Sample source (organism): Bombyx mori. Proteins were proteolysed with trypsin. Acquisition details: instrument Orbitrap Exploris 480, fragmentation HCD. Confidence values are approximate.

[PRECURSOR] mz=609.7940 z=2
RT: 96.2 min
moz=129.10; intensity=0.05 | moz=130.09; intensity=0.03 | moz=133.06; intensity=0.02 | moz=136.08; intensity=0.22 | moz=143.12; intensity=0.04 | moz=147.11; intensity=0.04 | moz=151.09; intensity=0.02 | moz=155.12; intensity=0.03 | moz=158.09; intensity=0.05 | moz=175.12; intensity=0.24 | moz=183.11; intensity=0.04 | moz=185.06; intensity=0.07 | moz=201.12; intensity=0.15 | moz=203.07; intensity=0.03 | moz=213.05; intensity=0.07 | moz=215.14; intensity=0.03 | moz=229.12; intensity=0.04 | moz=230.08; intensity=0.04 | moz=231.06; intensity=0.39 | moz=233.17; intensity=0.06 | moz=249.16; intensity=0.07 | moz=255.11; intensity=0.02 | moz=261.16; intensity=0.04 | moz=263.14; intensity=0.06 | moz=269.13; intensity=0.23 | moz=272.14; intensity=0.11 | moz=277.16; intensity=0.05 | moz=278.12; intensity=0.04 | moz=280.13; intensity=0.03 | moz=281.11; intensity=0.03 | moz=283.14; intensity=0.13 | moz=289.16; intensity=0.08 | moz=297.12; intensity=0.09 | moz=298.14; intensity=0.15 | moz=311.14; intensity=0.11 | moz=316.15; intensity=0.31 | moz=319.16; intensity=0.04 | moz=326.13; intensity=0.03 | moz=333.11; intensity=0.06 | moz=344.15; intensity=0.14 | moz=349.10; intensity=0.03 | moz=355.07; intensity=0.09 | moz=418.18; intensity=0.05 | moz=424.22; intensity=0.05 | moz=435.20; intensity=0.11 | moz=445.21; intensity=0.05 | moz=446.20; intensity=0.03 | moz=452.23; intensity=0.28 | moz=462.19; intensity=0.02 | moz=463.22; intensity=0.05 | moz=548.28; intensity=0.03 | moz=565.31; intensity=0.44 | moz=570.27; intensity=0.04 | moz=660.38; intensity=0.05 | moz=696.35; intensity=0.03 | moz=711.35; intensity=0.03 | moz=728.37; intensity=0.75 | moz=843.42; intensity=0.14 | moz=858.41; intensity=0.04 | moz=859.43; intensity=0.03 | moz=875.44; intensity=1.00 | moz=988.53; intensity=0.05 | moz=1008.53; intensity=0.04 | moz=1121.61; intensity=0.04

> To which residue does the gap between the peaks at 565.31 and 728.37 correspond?
Gap: 163.06 | Match: tyrosine (Y) | Residue mass: 163.06

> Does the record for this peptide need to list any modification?
Yes. Modification list: deamidation on N2.

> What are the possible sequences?
  DN[Deamidated]LFYIYNR, almost certain

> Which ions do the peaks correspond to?
175.12 → y(1)
289.16 → y(2)
452.23 → y(3)
565.31 → y(4)
728.37 → y(5)
875.44 → y(6)
988.53 → y(7)
231.06 → b(2)
344.15 → b(3)
158.09 → y(1)-NH3
272.14 → y(2)-NH3
435.20 → y(3)-NH3
548.28 → y(4)-NH3
711.35 → y(5)-NH3
858.41 → y(6)-NH3
213.05 → b(2)-H2O
326.13 → b(3)-H2O
203.07 → a(2)
316.15 → a(3)
201.12 → int N[Deamidated]L-CO
229.12 → int N[Deamidated]L
233.17 → int LF-CO
249.16 → int YI-CO
261.16 → int LF
277.16 → int YI
278.12 → int YN
283.14 → int FY-CO
311.14 → int FY
424.22 → int LFY
136.08 → immonium Y

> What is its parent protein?
30K protein 2 (101735447, E5EVW2), residues 207 to 215 (other genes whose proteins hold it: 1).

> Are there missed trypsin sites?
No missed sites.

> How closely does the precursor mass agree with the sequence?
Error +1.4 ppm vs. calculated m/z 609.7931.

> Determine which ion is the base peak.
Assignment for m/z 875.44: y(6), i.e. the last 6 residues (FYIYNR), charge 1+.